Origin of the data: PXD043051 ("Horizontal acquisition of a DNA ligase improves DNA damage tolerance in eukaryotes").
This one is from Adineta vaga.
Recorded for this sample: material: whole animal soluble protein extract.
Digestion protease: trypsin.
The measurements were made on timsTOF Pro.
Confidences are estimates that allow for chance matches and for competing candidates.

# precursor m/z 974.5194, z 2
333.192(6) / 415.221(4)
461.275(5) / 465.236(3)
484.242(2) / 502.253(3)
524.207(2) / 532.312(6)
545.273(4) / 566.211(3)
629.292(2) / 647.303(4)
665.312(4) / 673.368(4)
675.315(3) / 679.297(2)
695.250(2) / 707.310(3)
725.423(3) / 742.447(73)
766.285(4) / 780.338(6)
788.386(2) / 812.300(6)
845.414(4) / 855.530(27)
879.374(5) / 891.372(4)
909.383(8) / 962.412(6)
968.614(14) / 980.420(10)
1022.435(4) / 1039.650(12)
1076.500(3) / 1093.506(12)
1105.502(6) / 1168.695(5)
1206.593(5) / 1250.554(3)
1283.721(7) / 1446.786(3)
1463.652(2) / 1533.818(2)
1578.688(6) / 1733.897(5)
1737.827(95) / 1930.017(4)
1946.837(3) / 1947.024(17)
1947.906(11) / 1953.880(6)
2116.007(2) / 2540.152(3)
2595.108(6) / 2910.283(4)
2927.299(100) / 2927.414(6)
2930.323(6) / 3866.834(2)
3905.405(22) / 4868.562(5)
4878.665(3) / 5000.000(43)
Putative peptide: TIAESYDEAIIPLASNIK (confidence 0.99)
Modified residues: none
Calculated monoisotopic mass: 1947.0201 Da
Error: +2.1 ppm
Matched intensity: 36%
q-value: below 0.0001
From protein: HotDog ACOT-type domain-containing protein (XAT740_LOCUS49830, A0A816C3W6)
Residues: 68-85
Residues whose order the peaks leave open: T1-I2, A3-E4, P12-L13, S15-K18
Peak identities: {"415.221": "b4", "461.275": "y4", "484.242": "b5-H2O", "502.253": "b5", "532.312": "y5", "647.303": "b6-H2O", "665.312": "b6", "725.423": "y7-NH3", "742.447": "y7", "780.338": "b7", "855.530": "y8", "891.372": "b8-H2O", "909.383": "b8", "962.412": "b9-H2O", "968.614": "y9", "980.420": "b9", "1039.650": "y10", "1093.506": "b10", "1168.695": "y11", "1206.593": "b11", "1283.721": "y12", "1446.786": "y13", "1533.818": "y14", "1733.897": "y16"}